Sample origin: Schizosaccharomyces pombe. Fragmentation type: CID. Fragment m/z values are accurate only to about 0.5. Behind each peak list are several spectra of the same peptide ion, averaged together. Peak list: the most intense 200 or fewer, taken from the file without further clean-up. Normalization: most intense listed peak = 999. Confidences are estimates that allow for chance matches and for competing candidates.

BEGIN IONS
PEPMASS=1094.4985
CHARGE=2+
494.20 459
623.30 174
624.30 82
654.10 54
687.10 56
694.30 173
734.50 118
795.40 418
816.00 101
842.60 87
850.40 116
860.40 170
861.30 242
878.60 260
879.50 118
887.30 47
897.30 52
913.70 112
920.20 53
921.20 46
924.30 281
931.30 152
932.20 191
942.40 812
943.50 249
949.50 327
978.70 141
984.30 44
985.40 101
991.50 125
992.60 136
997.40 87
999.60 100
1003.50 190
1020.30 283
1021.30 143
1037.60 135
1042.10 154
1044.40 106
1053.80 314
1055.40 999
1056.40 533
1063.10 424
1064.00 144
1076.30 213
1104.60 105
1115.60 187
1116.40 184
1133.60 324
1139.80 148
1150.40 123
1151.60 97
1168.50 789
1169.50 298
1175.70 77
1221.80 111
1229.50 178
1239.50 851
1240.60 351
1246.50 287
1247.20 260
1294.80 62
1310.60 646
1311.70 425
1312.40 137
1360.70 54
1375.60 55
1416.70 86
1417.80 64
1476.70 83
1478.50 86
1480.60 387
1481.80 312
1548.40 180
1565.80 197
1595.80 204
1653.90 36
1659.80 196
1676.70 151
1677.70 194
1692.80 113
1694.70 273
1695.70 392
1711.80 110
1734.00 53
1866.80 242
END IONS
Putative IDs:
  VNYTDDGLAALIM(ox)TAEGDM(ox)R | 0.99
Formula: C90H146N24O35S2 | Matched intensity: 69% | From protein: Replication factor C subunit 4 (rfc4, O94449) | Protein's organism: Schizosaccharomyces pombe
Fragment matches:
ion	m/z
y4+	494.20
y5+	623.30
y6+	694.30
y7+	795.40
y8+	942.40
y9+	1055.40
y10+	1168.50
y11+	1239.50
y12+	1310.60
y14+	1480.60
y15+	1595.80
b8+	878.60
b9+	949.50
b10+	1020.30
b11+	1133.60
b12+	1246.50
b15+	1565.80
b16+	1694.70
b18+	1866.80
y8-H2O+	924.30
y16-H2O+	1692.80
y17-H2O++	897.30
b8-H2O+	860.40
b8-NH3+	861.30
b9-H2O+	931.30
b9-NH3+	932.20
b10-NH3+	1003.50
b11-H2O+	1115.60
b12-NH3+	1229.50
b13-H2O+	1375.60
b14-H2O+	1476.70
b16-H2O+	1676.70
b16-NH3+	1677.70
b17-H2O+	1734.00
a8+	850.40
y5+ isotope	624.30
b8+ isotope	879.50
y8+ isotope	943.50
b10+ isotope	1021.30
y9+ isotope	1056.40
y10+ isotope	1169.50
y11+ isotope	1240.60
y12+ isotope	1311.70